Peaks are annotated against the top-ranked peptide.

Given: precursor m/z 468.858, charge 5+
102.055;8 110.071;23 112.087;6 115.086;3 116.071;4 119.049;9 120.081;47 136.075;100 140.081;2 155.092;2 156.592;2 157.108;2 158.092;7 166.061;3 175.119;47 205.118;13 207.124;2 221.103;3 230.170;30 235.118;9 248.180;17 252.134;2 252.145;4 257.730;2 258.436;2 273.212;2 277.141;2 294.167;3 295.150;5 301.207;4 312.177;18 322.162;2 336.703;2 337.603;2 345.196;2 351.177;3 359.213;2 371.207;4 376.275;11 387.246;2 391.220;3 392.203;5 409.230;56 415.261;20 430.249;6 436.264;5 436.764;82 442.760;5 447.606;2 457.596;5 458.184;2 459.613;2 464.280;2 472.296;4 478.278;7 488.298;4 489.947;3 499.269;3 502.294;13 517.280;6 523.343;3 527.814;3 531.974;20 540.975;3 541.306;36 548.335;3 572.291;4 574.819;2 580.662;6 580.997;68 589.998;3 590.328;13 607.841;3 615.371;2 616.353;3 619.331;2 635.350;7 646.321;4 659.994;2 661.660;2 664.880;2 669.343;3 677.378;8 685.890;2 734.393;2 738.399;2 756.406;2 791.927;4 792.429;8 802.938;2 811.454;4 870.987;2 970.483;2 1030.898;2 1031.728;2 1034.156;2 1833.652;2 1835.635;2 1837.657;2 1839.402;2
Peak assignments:
136.075 imm. Y
409.230 y3
120.081 imm. F
175.119 y1
541.306 b11(3+)
230.170 intact tag
110.071 imm. H
312.177 y2
590.328 b12(3+)
205.118 y3(2+)
502.294 b5(2+)
235.118 internal PH
677.378 b8-NH3(2+)
102.055 imm. E
158.092 y1-NH3
112.087 imm. R-NH3
517.280 b3
430.249 b2
392.203 y3-NH3
295.150 y2-NH3
457.596 b8(3+)
811.454 b11(2+)
572.291 y4
646.321 b4
301.207 b1
669.343 y11(2+)
489.947 b9(3+)
607.841 b7(2+)
391.220 y3-H2O
294.167 y2-H2O
499.269 b3-H2O
157.108 y1-H2O
156.592 y2(2+)
685.890 b8(2+)
619.331 internal PNRPPG
970.483 y8
252.134 internal PPG
207.124 internal PH-CO
802.938 b11-NH3(2+)
273.212 a1
Leading candidate: [TMT6plex]-AESEK[TMT6plex]PNRPPGFYPHR
Confidence: confident
Elemental formula: C100[13C]8H164N28[15N]2O28 | Calculated monoisotopic mass: 2339.2540 Da | Intensity explained: 57% | Cleavages seen: 13 of 15 | Protein match: tRNA endonuclease ANKZF1 (Ankzf1, Q80UU1) | Position in protein: 173-188 | Neutral mass: 2339.254 Da | Order not fixed by the main ion series: P6-N7, P10-G11

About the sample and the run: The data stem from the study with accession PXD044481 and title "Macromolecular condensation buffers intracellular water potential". The sample under study is from Mus musculus. The sample: material: primary lung fibroblasts; tmt channels: control, hypoosmotic, hyperosmotic, low temperature, high temperature (duplicates) mixed in one run. Protein cleavage by trypsin. Mass spectrometer: Q Exactive. Fragmentation method: HCD.